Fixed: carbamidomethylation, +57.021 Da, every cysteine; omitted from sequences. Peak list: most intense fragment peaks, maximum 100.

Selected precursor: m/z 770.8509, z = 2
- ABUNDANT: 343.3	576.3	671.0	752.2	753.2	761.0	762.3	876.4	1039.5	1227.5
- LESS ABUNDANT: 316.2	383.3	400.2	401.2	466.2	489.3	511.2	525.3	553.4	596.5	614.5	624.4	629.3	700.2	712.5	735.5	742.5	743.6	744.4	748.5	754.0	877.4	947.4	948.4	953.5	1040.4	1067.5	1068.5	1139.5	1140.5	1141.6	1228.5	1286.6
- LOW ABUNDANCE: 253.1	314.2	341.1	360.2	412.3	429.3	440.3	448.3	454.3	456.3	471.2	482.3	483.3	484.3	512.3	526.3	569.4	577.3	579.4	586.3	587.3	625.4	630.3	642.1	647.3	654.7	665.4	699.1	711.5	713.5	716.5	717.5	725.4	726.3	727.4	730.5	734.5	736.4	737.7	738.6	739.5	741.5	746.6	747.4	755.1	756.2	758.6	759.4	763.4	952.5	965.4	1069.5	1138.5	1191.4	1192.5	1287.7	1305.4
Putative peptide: EAISTYNWSENAR (prob. 99%)
Intensity explained: 30%
Peaks accounted for:
ion	m/z
y3+	360.2
y4+	489.3
y5+	576.3
y7+	876.4
y8+	1039.5
y9+	1140.5
y10+	1227.5
y10++	614.5
y11++	671.0
b3+	314.2
b4+	401.2
b6+	665.4
b8+	965.4
b4-H2O+	383.3
b5-H2O+	484.3
b6-H2O+	647.3
b8-H2O+	947.4
y5+ iso1	577.3
y7+ iso1	877.4
y8+ iso1	1040.4
y9+ iso1	1141.6
y10+ iso1	1228.5

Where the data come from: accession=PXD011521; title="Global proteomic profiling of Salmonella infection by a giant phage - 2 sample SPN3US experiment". Proteins were subjected to digestion with trypsin. The data come from LTQ Orbitrap Velos. The fragment scans are low resolution (about ±0.5 m/z).